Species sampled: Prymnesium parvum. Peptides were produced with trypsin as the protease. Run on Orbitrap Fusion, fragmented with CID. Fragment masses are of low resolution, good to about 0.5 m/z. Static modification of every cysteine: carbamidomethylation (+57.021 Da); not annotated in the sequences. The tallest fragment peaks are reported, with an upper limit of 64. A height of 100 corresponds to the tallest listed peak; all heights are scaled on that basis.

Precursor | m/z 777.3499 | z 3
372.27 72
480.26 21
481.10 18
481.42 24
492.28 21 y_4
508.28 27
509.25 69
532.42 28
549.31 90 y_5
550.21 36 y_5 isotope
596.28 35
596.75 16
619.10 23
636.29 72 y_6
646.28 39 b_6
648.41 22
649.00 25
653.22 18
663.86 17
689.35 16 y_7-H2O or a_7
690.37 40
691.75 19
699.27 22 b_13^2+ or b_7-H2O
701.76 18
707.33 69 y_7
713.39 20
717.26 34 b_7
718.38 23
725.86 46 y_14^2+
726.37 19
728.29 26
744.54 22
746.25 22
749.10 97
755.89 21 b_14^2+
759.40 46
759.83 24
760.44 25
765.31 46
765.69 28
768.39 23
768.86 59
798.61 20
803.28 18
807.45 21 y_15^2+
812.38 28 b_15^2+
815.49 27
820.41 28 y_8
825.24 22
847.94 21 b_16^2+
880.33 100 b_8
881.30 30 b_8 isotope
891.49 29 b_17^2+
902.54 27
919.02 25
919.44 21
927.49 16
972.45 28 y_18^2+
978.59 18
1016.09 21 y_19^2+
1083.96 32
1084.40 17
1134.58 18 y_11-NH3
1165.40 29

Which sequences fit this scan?
1. DAISCVAYSPDSMLLASGCANK | 99%

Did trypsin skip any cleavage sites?
Zero missed sites.